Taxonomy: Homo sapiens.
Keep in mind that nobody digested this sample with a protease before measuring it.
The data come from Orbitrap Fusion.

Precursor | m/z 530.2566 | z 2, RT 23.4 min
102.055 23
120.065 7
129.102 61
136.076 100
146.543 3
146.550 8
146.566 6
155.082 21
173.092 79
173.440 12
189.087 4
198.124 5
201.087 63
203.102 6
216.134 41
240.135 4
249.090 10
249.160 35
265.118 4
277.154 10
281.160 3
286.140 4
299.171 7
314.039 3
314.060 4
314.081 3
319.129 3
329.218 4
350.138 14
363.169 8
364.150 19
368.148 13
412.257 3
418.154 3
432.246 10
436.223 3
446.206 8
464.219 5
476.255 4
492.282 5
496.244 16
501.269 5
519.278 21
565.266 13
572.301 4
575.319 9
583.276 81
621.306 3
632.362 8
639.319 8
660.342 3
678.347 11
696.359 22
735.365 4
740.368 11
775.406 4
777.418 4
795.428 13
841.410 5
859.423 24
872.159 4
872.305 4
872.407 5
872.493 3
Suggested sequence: AEYISKM[+15.9949]TT - secure, 99%
PTMs: oxidation on M7
Monoisotopic mass: 1058.4954 Da
Explained intensity: 74%
Bond coverage: 6 of 8
Source protein: Beta-chimaerin (CHN2, P52757)
Protein's organism: Homo sapiens
Ion assignments:
136.076	Y immonium
583.276	y5
173.092	a2
201.087	b2
216.134	int. SK
249.160	int. YI-CO
859.423	y7
102.055	y1-H2O
696.359	y6
519.278	y5-CH4SO
364.150	b3
496.244	y4
350.138	y3-H2O
368.148	y3
565.266	y5-H2O
795.428	y7-CH4SO
678.347	y6-H2O
249.090	int. M[+15.9949]T
277.154	int. YI
432.246	y4-CH4SO
363.169	int. SKM[+15.9949]
632.362	y6-CH4SO
120.065	y1
203.102	y2-H2O
464.219	int. SKM[+15.9949]T
841.410	y7-H2O
492.282	int. YISK
198.124	int. SK-H2O
476.255	int. ISKM[+15.9949]
329.218	int. ISK